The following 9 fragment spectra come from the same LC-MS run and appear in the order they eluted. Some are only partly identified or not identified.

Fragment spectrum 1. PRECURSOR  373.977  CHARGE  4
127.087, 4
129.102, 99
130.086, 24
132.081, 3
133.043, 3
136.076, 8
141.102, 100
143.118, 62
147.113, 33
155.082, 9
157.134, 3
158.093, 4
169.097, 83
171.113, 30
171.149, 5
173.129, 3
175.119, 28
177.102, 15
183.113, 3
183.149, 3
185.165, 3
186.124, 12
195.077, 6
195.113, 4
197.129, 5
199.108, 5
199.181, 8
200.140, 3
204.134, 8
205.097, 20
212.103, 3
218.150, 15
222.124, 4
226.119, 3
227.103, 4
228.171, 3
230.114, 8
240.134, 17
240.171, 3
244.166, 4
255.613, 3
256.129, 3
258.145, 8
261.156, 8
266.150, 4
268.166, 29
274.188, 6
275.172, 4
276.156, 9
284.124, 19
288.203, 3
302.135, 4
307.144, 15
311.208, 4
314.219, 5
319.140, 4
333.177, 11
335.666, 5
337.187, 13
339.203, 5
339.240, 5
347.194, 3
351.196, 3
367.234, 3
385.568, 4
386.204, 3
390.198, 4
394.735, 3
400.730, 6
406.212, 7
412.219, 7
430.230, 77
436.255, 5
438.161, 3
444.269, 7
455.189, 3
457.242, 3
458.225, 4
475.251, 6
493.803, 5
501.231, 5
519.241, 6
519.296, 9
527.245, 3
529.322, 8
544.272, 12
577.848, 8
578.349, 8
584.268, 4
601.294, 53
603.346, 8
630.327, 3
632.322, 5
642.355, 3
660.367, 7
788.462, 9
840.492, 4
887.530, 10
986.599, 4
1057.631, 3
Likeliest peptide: VAPAPAVVKK(+57.02)QEAK 60% / VAPAPAVVK(+57.02)KQEAK 15%
Same sequence; the site is what is uncertain.
Ions assigned, assuming the first:
y1-H2O	129.10
y1-NH3	130.09
a2	143.12
y1	147.11
b2	171.11
y2-H2O	200.14
y2	218.15
int. APA	240.13
a3	240.17
int. PAP	266.15
b3	268.17
a4	311.21
int. APAP	337.19
b4	339.20
y3	347.19
int. PAVV	367.23
y10 3+	385.57
y6 2+	394.74
b5	436.26
y7 2+	444.27
y4-H2O	457.24
y4-NH3	458.23
y4	475.25
y8 2+	493.80
y9 2+	529.32
y10 2+	577.85
y10 2+ 13C	578.35
y5-H2O	642.36
y5	660.37
y6	788.46
y7	887.53
y8	986.60
y9	1057.63

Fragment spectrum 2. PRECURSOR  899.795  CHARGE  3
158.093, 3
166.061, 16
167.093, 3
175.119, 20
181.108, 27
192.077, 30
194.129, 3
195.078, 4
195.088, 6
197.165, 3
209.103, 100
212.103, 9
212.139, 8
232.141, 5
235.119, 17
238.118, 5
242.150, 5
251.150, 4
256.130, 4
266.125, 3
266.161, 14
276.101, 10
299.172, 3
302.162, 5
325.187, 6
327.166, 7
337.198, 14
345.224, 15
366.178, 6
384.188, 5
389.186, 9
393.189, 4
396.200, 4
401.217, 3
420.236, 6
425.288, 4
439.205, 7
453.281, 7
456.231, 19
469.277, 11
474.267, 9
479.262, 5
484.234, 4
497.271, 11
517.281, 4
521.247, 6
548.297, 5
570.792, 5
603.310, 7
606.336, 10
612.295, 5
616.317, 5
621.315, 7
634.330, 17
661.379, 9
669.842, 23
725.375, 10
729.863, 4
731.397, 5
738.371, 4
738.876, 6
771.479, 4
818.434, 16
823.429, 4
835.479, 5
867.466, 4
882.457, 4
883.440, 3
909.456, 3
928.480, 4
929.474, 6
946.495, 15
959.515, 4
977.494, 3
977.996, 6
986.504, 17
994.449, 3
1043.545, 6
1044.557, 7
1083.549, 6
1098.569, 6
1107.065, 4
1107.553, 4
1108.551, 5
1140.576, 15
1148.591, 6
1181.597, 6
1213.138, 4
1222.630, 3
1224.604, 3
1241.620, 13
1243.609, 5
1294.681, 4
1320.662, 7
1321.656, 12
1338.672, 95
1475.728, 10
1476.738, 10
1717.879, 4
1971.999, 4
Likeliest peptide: AHKM(+15.99)QLPSAAGLHPTGHQSKEELGR with an M+1 precursor 99%
Modifications: oxidation on M4
Share of listed intensity explained: 73%
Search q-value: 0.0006
Protein: Ribosome biogenesis regulatory protein homolog (RRS1, Q15050)
Location: 196-220
Species: Homo sapiens
Residues whose order the peaks leave open: A1-H2, P7-S8, S19-K20
Ions assigned:
y1-NH3	158.09
int. GH-CO	167.09
y1	175.12
a2	181.11
int. GH	195.09
b2	209.10
y2	232.14
int. HP	235.12
int. PSA-H2O	238.12
int. QL	242.15
int. LH	251.15
int. PSA	256.13
int. HQ	266.13
int. HK	266.16
int. M(+15.99)Q	276.10
y5 2+	302.16
int. PSAA	327.17
b3	337.20
y3	345.22
int. PSAAG	384.19
int. M(+15.99)QL	389.19
int. HPTG	393.19
b4-CH4SO	420.24
y4	474.27
b4	484.23
int. PSAAGL	497.27
int. KM(+15.99)QL	517.28
int. PTGHQ	521.25
b5-CH4SO	548.30
y10 2+	570.79
y5	603.31
b5	612.30
y11 2+	621.32
b6-CH4SO	661.38
y12 2+	669.84
b6	725.38
y13-NH3 2+	729.86
y13 2+	738.37
y13 2+ 13C	738.88
y7	818.43
y15 2+	823.43
b8	909.46
y8-H2O	928.48
y8-NH3	929.47
y8	946.50
y19-H2O 2+	977.49
y19-NH3 2+	978.00
y19 2+	986.50
b11-CH4SO	1044.56
y9	1083.55
y21-NH3 2+	1098.57
y21 2+	1107.07
b11	1108.55
y10	1140.58
y11-NH3	1224.60
y11	1241.62
y12-H2O	1320.66
y12-NH3	1321.66
y12	1338.67
y13	1475.73
y13 13C	1476.74
y19	1972.00

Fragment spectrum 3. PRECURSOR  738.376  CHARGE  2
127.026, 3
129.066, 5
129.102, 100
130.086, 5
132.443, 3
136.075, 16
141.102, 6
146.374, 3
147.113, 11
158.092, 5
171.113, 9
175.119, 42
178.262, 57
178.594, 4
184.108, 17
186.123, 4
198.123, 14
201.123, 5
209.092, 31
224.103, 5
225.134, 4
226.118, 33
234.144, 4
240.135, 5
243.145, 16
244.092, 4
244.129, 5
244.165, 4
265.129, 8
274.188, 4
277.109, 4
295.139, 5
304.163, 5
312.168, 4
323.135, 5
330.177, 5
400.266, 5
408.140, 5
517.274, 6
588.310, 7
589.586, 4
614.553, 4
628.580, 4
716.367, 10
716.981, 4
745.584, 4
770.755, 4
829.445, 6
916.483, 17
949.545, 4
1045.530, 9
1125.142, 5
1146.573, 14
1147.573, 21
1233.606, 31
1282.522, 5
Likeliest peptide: NKSTESLQANVQ(+0.98)R 95%
Modifications: deamidation on Q12
Share of listed intensity explained: 34%
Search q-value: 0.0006
Protein: Large ribosomal subunit protein eL13 (RPL13, P26373)
Location: 104-116
Species: Homo sapiens
Residues whose order the peaks leave open: N1-K2, N10-V11
Ions assigned:
y1-NH3	158.09
y1	175.12
b2-H2O	225.13
b2-NH3	226.12
b2	243.15
y2	304.16
b3-H2O	312.17
b3	330.18
y4	517.27
y5	588.31
y6	716.37
y7	829.45
y8	916.48
y9	1045.53
y10	1146.57
y11	1233.61

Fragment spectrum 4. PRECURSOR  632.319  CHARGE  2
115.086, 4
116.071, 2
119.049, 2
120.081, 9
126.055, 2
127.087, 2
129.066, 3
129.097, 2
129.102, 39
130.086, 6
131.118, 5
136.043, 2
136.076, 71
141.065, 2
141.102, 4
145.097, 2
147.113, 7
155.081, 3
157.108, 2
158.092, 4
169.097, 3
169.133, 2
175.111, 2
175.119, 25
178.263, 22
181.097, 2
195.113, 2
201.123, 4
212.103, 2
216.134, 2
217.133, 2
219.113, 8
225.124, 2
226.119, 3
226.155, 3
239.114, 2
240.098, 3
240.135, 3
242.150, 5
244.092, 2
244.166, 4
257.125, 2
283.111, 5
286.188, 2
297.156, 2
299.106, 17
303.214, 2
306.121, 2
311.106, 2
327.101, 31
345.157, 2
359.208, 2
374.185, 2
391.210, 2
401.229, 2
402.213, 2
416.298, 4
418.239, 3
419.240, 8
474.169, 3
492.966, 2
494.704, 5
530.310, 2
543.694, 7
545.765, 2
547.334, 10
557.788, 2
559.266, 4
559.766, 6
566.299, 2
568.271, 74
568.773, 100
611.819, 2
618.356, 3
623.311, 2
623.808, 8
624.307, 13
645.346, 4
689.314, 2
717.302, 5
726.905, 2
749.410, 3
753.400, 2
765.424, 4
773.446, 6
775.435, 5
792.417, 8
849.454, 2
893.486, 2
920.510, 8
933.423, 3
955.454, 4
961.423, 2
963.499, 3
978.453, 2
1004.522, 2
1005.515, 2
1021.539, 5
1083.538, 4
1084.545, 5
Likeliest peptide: YM(+31.99)FSRPFRK 90%
Modifications: dioxidation on M2
Share of listed intensity explained: 36%
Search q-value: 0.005
Protein: Large ribosomal subunit protein eL21 (RPL21, P46778)
Location: 13-21
Species: Homo sapiens
Residues whose order the peaks leave open: Y1-M2, S4-R5, P6-F7
Ions assigned:
immonium F	120.08
y1-H2O	129.10
y1-NH3	130.09
immonium Y	136.08
y1	147.11
y2-NH3	286.19
a2	299.11
y2	303.21
b2	327.10
int. FSR	391.21
int. RPF	401.23
b3	474.17
y4-NH3	530.31
y4	547.33
b8 2+	559.27
precursor-H2O 2+	623.31
precursor-NH3 2+	623.81
b5	717.30
y6-NH3	773.45
y7-NH3	920.51
a7	933.42
b7	961.42
y8-NH3	1083.54
y8-NH3 13C	1084.55

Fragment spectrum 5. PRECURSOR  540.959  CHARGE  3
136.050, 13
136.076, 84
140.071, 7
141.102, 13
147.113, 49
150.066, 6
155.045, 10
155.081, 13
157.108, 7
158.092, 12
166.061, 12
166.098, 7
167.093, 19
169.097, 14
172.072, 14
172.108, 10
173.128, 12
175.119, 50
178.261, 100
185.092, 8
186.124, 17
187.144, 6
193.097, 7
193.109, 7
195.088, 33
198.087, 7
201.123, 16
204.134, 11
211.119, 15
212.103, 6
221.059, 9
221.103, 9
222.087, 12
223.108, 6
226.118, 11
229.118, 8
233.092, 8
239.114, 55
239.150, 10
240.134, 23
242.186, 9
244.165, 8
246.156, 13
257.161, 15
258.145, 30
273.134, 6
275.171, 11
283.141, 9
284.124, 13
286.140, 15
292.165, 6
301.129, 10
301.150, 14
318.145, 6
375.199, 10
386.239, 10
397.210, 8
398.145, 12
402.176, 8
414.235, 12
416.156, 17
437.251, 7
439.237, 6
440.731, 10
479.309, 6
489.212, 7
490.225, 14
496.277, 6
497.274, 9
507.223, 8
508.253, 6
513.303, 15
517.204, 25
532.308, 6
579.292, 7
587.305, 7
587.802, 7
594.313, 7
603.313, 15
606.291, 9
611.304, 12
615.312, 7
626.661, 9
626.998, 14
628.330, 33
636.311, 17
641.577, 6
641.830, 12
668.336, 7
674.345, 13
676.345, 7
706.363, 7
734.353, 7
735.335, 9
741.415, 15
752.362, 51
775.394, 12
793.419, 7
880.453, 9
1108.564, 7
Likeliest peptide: KGDIVDIKGM(+31.99)GTVQK 85%
Modifications: dioxidation on M10
Share of listed intensity explained: 29%
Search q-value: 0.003
Protein: Large ribosomal subunit protein eL21 (RPL21, P46778)
Location: 36-50
Species: Homo sapiens
Residues whose order the peaks leave open: K1-G2, G9-M10, G11-V13
Ions assigned:
y1	147.11
b2-NH3	169.10
b2	186.12
y2-H2O	257.16
y2-NH3	258.15
y2	275.17
b3-H2O	283.14
b3-NH3	284.12
int. GDI	286.14
b3	301.15
a4	386.24
b4-NH3	397.21
b4	414.24
y8 2+	440.73
b5-NH3	496.28
y9 2+	497.27
b5	513.30
y5	532.31
b6-NH3	611.30
b12-H2O 2+	615.31
b6	628.33
y7-H2O	734.35
y7-NH3	735.34
b7	741.42
y7	752.36
y8	880.45
y10	1108.56

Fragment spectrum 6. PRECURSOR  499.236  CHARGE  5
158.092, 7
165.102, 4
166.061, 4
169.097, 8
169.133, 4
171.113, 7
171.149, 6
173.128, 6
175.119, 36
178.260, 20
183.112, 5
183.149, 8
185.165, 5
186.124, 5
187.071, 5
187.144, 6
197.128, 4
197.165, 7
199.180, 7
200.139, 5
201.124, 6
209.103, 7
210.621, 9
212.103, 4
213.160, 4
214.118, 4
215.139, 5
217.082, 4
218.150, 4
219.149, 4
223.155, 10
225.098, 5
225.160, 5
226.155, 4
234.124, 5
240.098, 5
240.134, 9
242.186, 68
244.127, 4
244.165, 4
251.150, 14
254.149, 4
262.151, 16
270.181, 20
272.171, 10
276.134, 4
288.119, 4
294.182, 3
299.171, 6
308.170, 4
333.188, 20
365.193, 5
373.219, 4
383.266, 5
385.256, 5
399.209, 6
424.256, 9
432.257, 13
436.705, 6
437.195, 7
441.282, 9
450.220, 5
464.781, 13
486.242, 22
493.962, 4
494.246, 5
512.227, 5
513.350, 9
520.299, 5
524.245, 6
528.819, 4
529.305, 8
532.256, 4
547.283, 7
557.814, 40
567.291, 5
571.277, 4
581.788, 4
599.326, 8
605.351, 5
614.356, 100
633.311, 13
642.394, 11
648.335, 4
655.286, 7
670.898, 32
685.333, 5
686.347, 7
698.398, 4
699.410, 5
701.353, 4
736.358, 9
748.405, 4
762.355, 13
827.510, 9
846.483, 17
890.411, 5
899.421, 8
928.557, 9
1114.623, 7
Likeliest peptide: LHGGM(+15.99)EQEERTAVFQEFSHSR with an M+1 precursor 99%
Modifications: oxidation on M5
Share of listed intensity explained: 18%
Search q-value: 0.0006
Protein: ATP-dependent DNA helicase DDX31 (DDX31, Q9H8H2)
Location: 558-578
Species: Homo sapiens
Residues whose order the peaks leave open: L1-H2, E6-F14
Ions assigned:
y1-NH3	158.09
y1	175.12
a2	223.16
b2	251.15
y2	262.15
b3	308.17
b4	365.19
y3	399.21
y7-H2O 2+	436.71
y7-NH3 2+	437.20
y4	486.24
b5	512.23
y5	633.31
y6	762.36
y7	890.41

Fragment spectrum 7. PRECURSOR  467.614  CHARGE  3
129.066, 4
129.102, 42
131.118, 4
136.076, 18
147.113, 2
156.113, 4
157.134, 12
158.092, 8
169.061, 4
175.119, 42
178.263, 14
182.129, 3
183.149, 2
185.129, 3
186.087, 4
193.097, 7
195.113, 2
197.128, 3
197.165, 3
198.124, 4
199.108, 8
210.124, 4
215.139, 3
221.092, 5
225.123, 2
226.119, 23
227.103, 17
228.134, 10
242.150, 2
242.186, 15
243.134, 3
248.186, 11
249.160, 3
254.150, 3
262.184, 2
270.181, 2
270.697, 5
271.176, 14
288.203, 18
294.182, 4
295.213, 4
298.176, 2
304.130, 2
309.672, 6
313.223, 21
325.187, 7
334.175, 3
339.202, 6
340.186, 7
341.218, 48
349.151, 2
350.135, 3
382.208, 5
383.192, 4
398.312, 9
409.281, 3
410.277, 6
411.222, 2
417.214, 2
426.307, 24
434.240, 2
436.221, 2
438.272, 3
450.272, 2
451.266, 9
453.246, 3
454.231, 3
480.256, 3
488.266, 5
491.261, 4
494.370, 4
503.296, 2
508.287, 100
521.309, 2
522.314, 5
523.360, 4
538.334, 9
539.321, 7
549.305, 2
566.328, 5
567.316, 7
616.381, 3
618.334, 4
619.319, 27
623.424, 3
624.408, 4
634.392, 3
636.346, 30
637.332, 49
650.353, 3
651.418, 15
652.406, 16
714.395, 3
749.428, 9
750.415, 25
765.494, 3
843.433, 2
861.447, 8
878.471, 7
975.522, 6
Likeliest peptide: IKAIPQ(+0.98)LQGYLR 60% / IKAIPQLQ(+0.98)GYLR 30%
Same sequence; the site is what is uncertain.
Protein: Large ribosomal subunit protein eL6 (RPL6, Q02878)
Location: 261-272
Species: Homo sapiens
Ions assigned, assuming the first:
immonium Y	136.08
int. AI-CO	157.13
y1-NH3	158.09
y1	175.12
int. AI	185.13
int. QG	186.09
int. GY-CO	193.10
int. PQ(+0.98)-CO	199.11
int. Q(+0.98)L-CO	215.14
int. GY	221.09
int. PQ(+0.98)	227.10
int. LQ	242.15
b2	242.19
int. Q(+0.98)L	243.13
b5 2+	262.18
y2-NH3	271.18
y2	288.20
b3-H2O	295.21
b3	313.22
int. GYL	334.18
int. IPQ(+0.98)	340.19
int. QGY	349.15
a4	398.31
b4-NH3	409.28
int. KAIP	410.28
int. AIPQ(+0.98)	411.22
b4	426.31
y3-NH3	434.24
b8-H2O 2+	438.27
y3	451.27
y8 2+	488.27
y4-NH3	491.26
y4	508.29
b5	523.36
y5-NH3	619.32
a6	624.41
b6-H2O	634.39
y5	636.35
b6	652.41
y6	749.43
b7	765.49
y7-NH3	861.45
y7	878.47
y8	975.52

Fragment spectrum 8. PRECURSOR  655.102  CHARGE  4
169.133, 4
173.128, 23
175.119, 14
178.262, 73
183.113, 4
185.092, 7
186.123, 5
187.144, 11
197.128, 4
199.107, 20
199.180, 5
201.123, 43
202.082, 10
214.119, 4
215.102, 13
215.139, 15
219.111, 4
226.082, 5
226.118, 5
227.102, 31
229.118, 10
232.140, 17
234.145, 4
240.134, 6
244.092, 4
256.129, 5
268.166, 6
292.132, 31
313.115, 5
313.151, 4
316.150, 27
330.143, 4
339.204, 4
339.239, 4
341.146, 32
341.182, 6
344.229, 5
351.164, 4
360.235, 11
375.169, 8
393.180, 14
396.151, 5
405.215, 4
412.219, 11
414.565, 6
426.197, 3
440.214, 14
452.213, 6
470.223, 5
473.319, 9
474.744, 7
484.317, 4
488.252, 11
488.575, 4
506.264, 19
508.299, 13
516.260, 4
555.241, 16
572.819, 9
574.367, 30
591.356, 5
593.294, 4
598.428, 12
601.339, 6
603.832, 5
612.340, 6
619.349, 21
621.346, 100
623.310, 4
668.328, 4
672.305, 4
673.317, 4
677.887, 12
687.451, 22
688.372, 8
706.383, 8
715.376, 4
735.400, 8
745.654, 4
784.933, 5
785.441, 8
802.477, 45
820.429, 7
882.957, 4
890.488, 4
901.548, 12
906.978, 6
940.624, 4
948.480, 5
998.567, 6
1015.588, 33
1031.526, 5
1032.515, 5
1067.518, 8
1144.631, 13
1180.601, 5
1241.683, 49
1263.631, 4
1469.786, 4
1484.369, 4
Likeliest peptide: M(+31.99)KTILSNQTVDIPENVDITLKGR 90%
Modifications: dioxidation on M1
Share of listed intensity explained: 79%
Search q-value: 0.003
Protein: Large ribosomal subunit protein uL6 (RPL9, P32969)
Location: 1-23
Species: Homo sapiens
Residues whose order the peaks leave open: M1-K2
Ions assigned:
int. LS-CO	173.13
y1	175.12
int. LS-H2O	183.11
int. KG	186.12
int. TI-CO	187.14
int. TI-H2O	197.13
int. PE-CO	199.11
int. LS	201.12
int. SN	202.08
int. NV	214.12
int. VD	215.10
int. TI	215.14
int. EN-H2O	226.08
int. PE	227.10
int. DI	229.12
y2	232.14
int. EN	244.09
y7 3+	268.17
b2	292.13
int. TVD	316.15
int. SNQ	330.14
y9 3+	339.20
int. PEN	341.15
y6 2+	344.23
y3	360.24
b3-H2O	375.17
b3	393.18
y11 3+	414.57
int. PENV	440.21
y4	473.32
b8 2+	474.74
b4-H2O	488.25
b4	506.26
y9 2+	508.30
b9-H2O 2+	516.26
int. PENVD	555.24
y10 2+	572.82
y5	574.37
a5	591.36
b5-H2O	601.34
y11-H2O 2+	612.34
b5	619.35
y11 2+	621.35
b11-H2O 2+	623.31
int. PENVDI	668.33
y12 2+	677.89
y6	687.45
b6-H2O	688.37
b6	706.38
y13 2+	735.40
y14 2+	784.93
y14 2+ 13C	785.44
y7	802.48
b7	820.43
y16-H2O 2+	890.49
y8	901.55
b8	948.48
y9-NH3	998.57
y9	1015.59
b9-H2O	1031.53
y10	1144.63
y11	1241.68
b11	1263.63
y13	1469.79

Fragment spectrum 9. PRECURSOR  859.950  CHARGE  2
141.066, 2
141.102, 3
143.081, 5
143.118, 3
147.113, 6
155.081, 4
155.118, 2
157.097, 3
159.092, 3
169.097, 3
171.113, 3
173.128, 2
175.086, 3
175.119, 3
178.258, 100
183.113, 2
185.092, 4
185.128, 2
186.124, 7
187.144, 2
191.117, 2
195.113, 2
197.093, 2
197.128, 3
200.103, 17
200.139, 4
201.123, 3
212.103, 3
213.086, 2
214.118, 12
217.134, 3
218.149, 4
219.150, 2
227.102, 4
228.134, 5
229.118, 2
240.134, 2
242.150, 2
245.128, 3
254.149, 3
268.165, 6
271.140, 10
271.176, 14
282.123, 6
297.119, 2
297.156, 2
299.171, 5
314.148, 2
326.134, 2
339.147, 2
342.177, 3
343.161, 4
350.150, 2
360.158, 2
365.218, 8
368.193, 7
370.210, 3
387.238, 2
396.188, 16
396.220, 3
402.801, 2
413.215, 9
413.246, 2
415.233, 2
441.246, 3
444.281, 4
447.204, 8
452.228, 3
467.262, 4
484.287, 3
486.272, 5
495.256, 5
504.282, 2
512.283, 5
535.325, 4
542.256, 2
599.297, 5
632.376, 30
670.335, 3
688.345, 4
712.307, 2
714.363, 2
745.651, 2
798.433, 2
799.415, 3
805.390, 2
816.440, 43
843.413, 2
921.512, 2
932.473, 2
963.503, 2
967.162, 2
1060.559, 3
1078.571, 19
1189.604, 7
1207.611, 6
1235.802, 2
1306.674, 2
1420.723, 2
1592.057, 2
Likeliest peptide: AAGVNVEPFW(+15.99)PGLFAK 70%
Ions assigned:
b2	143.08
y1	147.11
immonium W	159.09
b3	200.10
y2-H2O	200.14
y2-NH3	201.12
y2	218.15
int. AGV	228.13
int. PGL	268.17
int. GVN	271.14
a4	271.18
b4	299.17
int. AGVN	342.18
int. NVE	343.16
y3	365.22
int. GVNV	370.21
b5-NH3	396.19
b5	413.22
int. PGLF	415.23
int. PFW(+15.99)	447.20
a6	484.29
int. PGLFA	486.27
b6-NH3	495.26
b6	512.28
y5	535.33
y6	632.38
int. PFW(+15.99)PGL	714.36
y9	1078.57
y10-H2O	1189.60
y10	1207.61
y11	1306.67
y12	1420.72

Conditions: The sample material stems from Homo sapiens. The study repurposes the cardiac glycoside Lanatoside C (Lac) as an inhibitor of the FOXP3/RUNX1 complex in regulatory T cells. Lac causes proteasomal degradation of RUNX1. To find the E3 ligase responsible, HEK293T cells expressing tagged RUNX1 were treated with MG132 and Lac, and RUNX1 immunoprecipitates (with IgG control) were analysed by IP-MS in three biological replicates. Sample details: strain: HEK293T expressing RUNX1-Clu-Myc; genotype: overexpression of RUNX1-Clu-Myc; treatment: MG132 then Lanatoside C; dose: MG132 5 µM; time: MG132 1 h, then Lanatoside C 6 h. The protease used was trypsin. Peptides were fragmented with HCD and the spectra were recorded on Orbitrap Fusion Lumos.